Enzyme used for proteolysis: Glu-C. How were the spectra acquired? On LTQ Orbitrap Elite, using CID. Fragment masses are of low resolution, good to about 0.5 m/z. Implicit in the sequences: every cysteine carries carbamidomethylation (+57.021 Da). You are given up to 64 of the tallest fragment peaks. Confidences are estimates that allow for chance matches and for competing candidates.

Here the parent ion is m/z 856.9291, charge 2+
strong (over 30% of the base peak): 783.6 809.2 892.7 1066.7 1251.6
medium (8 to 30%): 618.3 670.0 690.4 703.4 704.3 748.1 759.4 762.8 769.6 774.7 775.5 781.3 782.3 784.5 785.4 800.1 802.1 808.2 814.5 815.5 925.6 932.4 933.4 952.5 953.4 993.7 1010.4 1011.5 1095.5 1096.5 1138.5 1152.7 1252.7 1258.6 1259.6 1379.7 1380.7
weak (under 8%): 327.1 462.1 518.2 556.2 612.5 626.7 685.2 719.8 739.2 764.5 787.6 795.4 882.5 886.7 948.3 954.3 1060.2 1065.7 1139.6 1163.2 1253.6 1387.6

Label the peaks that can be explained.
{"327.1": "b(3)+", "462.1": "y(4)+", "618.3": "b(5)+", "690.4": "b(11)++", "703.4": "y(6)+", "704.3": "y(6)+ isotope", "781.3": "b(6)+", "782.3": "b(6)+ isotope", "783.6": "b(13)++", "800.1": "y(13)++", "882.5": "b(7)+", "932.4": "y(8)+", "933.4": "y(8)+ isotope", "1010.4": "b(8)+", "1011.5": "b(8)+ isotope", "1095.5": "y(9)+", "1096.5": "y(9)+ isotope", "1138.5": "b(9)+", "1139.6": "b(9)+ isotope", "1251.6": "b(10)+", "1252.7": "b(10)+ isotope", "1258.6": "y(10)+", "1259.6": "y(10)+ isotope", "1379.7": "b(11)+", "1380.7": "b(11)+ isotope"}

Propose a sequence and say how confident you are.
NIVQYYTQKIQDAE
Probability: 0.99

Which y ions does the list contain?
y4, y6, y8, y9, y10 and y13.